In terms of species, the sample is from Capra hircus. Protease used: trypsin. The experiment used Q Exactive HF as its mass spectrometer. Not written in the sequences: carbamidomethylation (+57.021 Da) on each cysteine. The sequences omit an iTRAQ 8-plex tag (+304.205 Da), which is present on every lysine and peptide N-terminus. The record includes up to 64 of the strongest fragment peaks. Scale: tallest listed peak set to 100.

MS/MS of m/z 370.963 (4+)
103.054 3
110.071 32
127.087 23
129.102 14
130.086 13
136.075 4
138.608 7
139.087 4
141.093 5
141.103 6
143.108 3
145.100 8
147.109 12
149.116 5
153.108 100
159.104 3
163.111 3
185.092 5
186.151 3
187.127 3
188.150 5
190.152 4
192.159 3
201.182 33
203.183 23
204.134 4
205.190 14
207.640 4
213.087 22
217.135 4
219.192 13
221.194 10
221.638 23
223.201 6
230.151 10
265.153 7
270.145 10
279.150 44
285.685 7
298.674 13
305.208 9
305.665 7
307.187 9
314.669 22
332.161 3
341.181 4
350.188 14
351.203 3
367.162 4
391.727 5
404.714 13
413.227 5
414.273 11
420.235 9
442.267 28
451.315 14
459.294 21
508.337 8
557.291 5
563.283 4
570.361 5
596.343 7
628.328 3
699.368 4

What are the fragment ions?
451.32 -> y_1 +K | 420.24 -> b_1 +N(+0.98) | 557.29 -> b_2 +H | 279.15 -> b_2++ | 628.33 -> b_3 +A | 314.67 -> b_3++ | 699.37 -> b_4 +A | 350.19 -> b_4++ | 270.15 -> b_2-H2O++ | 305.67 -> b_3-H2O++ | 341.18 -> b_4-H2O++ | 110.07 -> immonium H | 305.21 -> cleaved tag

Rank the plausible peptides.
{"N(+0.98)HAAPFSK": 0.95}

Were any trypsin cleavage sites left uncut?
No missed cleavages.

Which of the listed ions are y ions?
y1.